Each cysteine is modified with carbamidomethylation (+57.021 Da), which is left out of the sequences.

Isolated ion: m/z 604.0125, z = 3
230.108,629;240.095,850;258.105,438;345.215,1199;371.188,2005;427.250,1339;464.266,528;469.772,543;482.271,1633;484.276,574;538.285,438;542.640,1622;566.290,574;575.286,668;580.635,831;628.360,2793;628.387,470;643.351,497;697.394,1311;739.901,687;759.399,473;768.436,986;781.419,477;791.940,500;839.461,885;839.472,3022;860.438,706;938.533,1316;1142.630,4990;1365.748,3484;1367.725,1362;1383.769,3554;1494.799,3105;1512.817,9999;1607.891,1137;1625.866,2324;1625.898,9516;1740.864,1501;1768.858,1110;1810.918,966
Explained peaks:
internal EQ-H2O 240.10
internal EQ 258.11
y3 345.22
b4 427.25
y4-H2O 464.27
y9++ 469.77
y4 482.27
internal LIEQ 484.28
b5-NH3 538.29
y15+++ 542.64
y12++ 628.36
y6 697.39
y7 768.44
y8 839.47
y9 938.53
y11 1142.63
y13-H2O 1365.75
y13 1383.77
y14-H2O 1494.80
y14 1512.82
y15-H2O 1607.89
y15 1625.90
What it could be: {"ALIEQLGFVAASKHPTK": "firm"}
Precursor error: +0.4 ppm
Bond coverage: 11 of 16
Organism: Caulobacter vibrioides
Observed mass: 1809.016 Da

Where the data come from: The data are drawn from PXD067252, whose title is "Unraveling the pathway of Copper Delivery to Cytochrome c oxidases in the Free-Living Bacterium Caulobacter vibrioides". The material is from Caulobacter vibrioides NA1000. Sample details: strain: NA1000; material: whole cells. Proteolysis: trypsin. For these measurements the instrument was timsTOF Pro.